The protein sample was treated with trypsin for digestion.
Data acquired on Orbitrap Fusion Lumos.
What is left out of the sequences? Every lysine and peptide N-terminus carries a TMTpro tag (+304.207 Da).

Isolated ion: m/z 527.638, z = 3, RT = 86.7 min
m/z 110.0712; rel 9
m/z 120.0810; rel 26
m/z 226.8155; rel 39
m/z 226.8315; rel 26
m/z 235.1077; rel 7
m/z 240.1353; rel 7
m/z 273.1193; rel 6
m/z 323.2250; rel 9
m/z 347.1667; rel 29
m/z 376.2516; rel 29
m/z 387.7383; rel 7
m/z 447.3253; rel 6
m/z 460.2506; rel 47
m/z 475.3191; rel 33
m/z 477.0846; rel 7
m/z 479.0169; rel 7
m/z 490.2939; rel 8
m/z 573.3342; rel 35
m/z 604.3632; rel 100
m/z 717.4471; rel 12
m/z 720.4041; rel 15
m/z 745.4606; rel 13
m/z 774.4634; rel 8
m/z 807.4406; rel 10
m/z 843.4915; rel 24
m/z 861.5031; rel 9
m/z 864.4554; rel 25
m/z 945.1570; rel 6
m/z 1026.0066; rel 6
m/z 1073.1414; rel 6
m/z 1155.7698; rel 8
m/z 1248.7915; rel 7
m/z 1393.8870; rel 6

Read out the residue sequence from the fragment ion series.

The neutral mass is 1579.892 Da for the 3+ precursor at m/z 527.638.

y ladder from the C-terminus, baseline water + proton = 19.018:
y(n) 347.1667: +328.1489 = residues left unassigned
y(n) 460.2506: +113.0839 = L/I
y(n) 573.3342: +113.0836 = L/I
y(n) 720.4041: +147.0699 = F
y(n) 807.4406: +87.0365 = S
y(n) 864.4554: +57.0148 = G
From the final y ion to the whole peptide (MH+): 716.44 = residues left unassigned

From the N-terminus, the b series, with one proton (1.007) as its origin:
b1 376.2516: +375.2443 = A with the terminal +304.21
b2 475.3191: +99.0675 = V
b3 604.3632: +129.0441 = E
b4 717.4471: +113.0839 = L/I
b5 774.4634: +57.0163 = G
b6 861.5031: +87.0397 = S

The steps fix AVELGSFLL[gap 328.1489], where a mass stands for residues that they leave open. Any L could be I.

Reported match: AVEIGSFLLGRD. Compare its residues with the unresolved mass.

- GRD: calculated 328.150, observed 328.1489
The peptide's calculated mass is 1579.889 Da.

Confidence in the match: confident, 99%
Peak labels:
120.0810  Imm-F
235.1077  int SF
273.1193  y2-17
347.1667  y3
376.2516  b1
447.3253  a2
460.2506  y4
475.3191  b2
573.3342  y5
604.3632  b3
717.4471  b4
720.4041  y6
774.4634  b5
807.4406  y7
843.4915  b6-18
861.5031  b6
864.4554  y8